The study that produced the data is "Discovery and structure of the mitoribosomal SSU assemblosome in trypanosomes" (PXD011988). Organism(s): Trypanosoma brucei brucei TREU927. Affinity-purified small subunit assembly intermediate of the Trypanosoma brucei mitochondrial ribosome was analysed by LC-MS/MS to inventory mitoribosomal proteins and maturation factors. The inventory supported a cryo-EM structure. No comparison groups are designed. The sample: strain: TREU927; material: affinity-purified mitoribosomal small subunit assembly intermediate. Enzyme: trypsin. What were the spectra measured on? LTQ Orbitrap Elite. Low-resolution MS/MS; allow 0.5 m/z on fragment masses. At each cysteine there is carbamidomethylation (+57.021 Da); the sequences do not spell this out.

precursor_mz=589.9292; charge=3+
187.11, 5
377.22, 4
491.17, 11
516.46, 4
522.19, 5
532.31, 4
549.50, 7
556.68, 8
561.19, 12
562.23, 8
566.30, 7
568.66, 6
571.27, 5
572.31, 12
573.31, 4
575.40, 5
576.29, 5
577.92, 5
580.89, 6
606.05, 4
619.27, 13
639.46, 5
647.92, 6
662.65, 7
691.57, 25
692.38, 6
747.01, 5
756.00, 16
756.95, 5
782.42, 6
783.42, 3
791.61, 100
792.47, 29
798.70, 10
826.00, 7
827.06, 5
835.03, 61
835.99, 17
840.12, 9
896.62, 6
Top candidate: VSAESYVDYLQNSDR, carrying a sodium ion in place of a proton (+21.982 Da) at an undetermined site
Match probability: 90%
Protein: REH2-associated factor 2 (H2F2, Q584U2)
Labelled peaks:
187.11: b2
377.22: y3
491.17: y4
575.40: b10^2
619.27: y5
647.92: y10^2
691.57: y11^2
756.00: y12^2
791.61: y13^2
835.03: y14^2